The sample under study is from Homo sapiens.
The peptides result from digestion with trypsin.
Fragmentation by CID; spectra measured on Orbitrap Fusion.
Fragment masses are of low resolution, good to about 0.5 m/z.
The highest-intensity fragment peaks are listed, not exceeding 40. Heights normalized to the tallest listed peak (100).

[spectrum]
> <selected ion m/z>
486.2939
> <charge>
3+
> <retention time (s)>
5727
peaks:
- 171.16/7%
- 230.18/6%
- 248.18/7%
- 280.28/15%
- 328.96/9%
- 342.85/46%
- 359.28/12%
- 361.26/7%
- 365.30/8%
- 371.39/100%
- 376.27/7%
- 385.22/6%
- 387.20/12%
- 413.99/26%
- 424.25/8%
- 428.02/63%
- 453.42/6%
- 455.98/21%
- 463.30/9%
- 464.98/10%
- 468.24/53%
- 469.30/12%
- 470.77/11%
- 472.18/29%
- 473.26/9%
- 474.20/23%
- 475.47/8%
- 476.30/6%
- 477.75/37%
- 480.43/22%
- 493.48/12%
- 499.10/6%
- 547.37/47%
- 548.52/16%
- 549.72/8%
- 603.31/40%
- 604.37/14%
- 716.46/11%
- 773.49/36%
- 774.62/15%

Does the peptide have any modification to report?
Yes, it bears a TMT 6/10/11-plex tag on the N-terminus.

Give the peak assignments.
y3 +LAR: 359.28
y5 +MI: 603.31
y6 +L: 716.46
y7 +G: 773.49
y7(2+): 387.20
y8(2+) +H: 455.98
b3 +[+229.1629]-FVA: 547.37
b4(2+) +H: 342.85
b5(2+) +G: 371.39
b6(2+) +L: 428.02
b7(2+) +M: 493.48
parent-H2O(3+): 480.43
b3 isotope: 548.52
y5 isotope: 604.37
y7 isotope: 774.62

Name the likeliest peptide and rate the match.
[+229.1629]-FVAHGLMILAR
Certainty: 0.99
Alternative assignments: nothing close